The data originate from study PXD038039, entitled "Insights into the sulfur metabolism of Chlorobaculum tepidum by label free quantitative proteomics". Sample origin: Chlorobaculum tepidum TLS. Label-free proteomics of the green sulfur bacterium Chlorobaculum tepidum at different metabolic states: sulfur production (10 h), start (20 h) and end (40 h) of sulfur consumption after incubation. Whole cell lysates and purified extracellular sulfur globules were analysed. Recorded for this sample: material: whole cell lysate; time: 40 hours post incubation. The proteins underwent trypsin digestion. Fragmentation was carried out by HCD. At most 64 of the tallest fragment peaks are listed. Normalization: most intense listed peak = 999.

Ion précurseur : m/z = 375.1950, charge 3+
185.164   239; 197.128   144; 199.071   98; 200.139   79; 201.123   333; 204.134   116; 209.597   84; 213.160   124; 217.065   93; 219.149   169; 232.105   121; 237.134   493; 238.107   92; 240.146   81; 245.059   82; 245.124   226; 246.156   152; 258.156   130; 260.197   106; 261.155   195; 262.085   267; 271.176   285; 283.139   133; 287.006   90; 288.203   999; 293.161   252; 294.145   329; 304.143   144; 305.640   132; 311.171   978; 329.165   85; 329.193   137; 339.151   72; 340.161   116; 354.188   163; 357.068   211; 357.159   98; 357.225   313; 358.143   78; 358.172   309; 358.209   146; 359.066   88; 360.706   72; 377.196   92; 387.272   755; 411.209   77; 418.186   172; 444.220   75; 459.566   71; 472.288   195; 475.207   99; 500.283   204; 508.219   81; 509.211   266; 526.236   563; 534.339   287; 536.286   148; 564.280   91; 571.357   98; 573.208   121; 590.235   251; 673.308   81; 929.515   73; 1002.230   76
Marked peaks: {"y2": 288.203, "y3": 387.272, "y4": 534.339, "b2": 304.143, "b3": 418.186, "b3²⁺": 209.597, "b4": 475.207, "b4²⁺": 238.107, "b5": 590.235, "y2-NH3": 271.176, "b2-CH4SO": 240.146, "b3-CH4SO": 354.188, "b4-CH4SO": 411.209, "b5-CH4SO": 526.236, "b5-NH3": 573.208, "b6-CH4SO": 673.308}
ID: RM(ox)NGDFVIR [0.99]
Molecular formula: C47H78N16O14S; Monoisotopic mass: 1122.5604 Da; Explained intensity: 34%; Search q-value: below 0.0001; Protein: Glutamate--tRNA ligase (gltX, Q9F724); Protein's organism: Chlorobaculum tepidum; Observed mass: 1122.563 Da; Residues the ladder does not order: R1-M2, I8-R9